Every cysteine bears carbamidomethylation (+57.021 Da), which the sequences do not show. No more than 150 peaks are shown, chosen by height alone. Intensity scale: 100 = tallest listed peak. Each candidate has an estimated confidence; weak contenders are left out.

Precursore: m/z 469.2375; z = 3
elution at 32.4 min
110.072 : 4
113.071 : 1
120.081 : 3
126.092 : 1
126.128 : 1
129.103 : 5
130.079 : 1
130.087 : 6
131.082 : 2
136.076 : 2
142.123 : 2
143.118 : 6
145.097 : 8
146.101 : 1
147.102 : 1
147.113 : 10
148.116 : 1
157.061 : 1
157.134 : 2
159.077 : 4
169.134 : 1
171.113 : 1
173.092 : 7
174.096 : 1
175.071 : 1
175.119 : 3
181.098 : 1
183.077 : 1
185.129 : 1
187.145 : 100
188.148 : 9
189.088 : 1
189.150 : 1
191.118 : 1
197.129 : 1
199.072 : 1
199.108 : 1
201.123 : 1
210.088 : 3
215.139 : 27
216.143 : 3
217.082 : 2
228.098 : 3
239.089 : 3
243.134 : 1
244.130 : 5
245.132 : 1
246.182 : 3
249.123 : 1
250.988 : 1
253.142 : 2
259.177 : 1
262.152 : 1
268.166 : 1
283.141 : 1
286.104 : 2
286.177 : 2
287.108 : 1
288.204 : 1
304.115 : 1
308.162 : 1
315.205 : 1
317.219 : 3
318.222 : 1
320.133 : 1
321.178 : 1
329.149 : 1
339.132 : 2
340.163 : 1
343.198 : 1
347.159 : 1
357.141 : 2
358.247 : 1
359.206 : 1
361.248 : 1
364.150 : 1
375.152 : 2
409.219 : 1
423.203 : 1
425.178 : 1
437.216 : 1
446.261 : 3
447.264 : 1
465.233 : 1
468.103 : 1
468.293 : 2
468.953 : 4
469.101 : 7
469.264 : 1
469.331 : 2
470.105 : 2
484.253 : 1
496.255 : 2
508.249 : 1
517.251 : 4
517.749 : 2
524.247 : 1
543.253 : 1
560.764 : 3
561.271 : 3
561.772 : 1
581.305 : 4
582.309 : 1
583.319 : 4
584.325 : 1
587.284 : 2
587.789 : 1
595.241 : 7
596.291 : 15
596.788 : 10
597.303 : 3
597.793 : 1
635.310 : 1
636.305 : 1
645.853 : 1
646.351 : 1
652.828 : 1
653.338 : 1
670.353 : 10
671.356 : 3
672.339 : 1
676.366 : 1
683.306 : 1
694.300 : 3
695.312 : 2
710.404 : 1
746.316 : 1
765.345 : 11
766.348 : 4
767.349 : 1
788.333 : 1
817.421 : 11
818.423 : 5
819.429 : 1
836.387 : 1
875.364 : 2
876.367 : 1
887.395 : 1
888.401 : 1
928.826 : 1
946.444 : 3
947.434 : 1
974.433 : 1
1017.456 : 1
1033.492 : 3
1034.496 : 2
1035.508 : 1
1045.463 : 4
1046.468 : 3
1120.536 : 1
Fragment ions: 147.113: y1 +K, 246.182: y2 +V, 317.219: y3 +A, 446.261: y4 +E, 583.319: y5 +H, 670.353: y6 +S, 817.421: y7 +F, 409.219: y7^2, 1033.492: y9 +SE, 517.251: y9^2, 1120.536: y10 +S, 560.764: y10^2, 596.291: y11^2 +A, 652.828: y12^2 +L, 215.139: b2 +TL, 286.177: b3 +A, 129.103: y1-H2O, 130.087: y1-NH3, 508.249: y9-H2O^2, 587.284: y11-H2O^2, 197.129: b2-H2O, 268.166: b3-H2O, 187.145: a2, 131.082: internal-AS-CO, 143.118: internal-AV-CO, 157.061: internal-SS-H2O, 157.134: internal-LA-CO, 159.077: internal-AS, 171.113: internal-AV, 175.071: internal-SS, 185.129: internal-LA, 189.088: internal-SE-CO, 199.072: internal-SE-H2O, 217.082: internal-SE, 286.104: internal-SSE-H2O, 304.115: internal-SSE, 364.150: internal-SEF, 375.152: internal-ASSE, 425.178: internal-SHEA, 437.216: internal-HEAV, 110.072: imm H, 120.081: imm F, 148.116: y1+i, 188.148: a2+i, 189.150: a2+2i, 216.143: b2+i, 287.108: internal-SSE-H2O+i, 318.222: y3+i, 447.264: y4+i, 517.749: y9^2+i, 561.271: y10^2+i, 561.772: y10^2+2i, 584.325: y5+i, 587.789: y11-H2O^2+i, 596.788: y11^2+i, 671.356: y6+i, 818.423: y7+i, 819.429: y7+2i, 1034.496: y9+i, 1035.508: y9+2i
Leading candidate: TLASSEFSHEAVK (0.99)
Modifications: none; Molecular formula: C61H96N16O22; Theoretical neutral mass: 1404.6885 Da; Matched intensity: 67%; Backbone bonds with an ion: 11 of 12; Observed mass: 1404.691 Da

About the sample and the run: The sample under study is from Homo sapiens. Fragmentation = HCD.